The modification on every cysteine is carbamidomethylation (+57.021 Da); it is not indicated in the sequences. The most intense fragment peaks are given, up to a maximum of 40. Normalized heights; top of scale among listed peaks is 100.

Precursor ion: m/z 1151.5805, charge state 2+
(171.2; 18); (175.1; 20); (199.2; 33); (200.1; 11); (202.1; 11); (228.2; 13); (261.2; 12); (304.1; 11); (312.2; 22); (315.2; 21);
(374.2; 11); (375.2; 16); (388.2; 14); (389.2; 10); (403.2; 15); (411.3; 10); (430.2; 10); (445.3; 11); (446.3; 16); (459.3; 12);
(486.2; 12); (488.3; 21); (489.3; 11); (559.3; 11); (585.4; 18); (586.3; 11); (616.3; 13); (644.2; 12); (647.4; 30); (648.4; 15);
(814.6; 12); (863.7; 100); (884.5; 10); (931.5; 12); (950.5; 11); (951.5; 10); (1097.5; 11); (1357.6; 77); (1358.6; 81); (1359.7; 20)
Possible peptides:
  VVIFGAGMGLPYFSTDTTAAQR (0.99)
Formula: C104H160N26O31S; Theoretical neutral mass: 2301.1464 Da; Precursor mass error: +0.0 ppm; Matched intensity: 64%; Backbone bonds with an ion: 12 of 21; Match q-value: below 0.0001; From protein: Uridylate kinase (pyrH, A0QVD9); Taxon: Mycolicibacterium smegmatis; Neutral mass: 2301.146 Da
Annotated peaks:
175.1 y1 +R
374.2 y3 +AQ
445.3 y4 +A
647.4 y6 +TT
863.7 y8 +TD
950.5 y9 +S
1097.5 y10 +F
1357.6 y12 +PY
199.2 b2 +VV
312.2 b3 +I
459.3 b4 +F
644.2 b7 +GAG
171.2 a2
488.3 a5
559.3 a6
616.3 a7
648.4 y6 iso1
1358.6 y12 iso1

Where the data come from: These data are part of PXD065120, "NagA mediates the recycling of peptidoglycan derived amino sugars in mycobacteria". In terms of species, the sample is from Mycolicibacterium smegmatis. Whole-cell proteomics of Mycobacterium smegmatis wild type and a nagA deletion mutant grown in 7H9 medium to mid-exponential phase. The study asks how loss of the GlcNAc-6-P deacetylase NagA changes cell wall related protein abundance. Conditions of this sample: material: whole cells; medium: Middlebrook 7H9; time: mid-exponential phase (OD600 0.8); genotype: nagA deletion mutant. Protein digestion was performed with trypsin. Instrument = Orbitrap Fusion. Fragment m/z values are accurate only to about 0.5.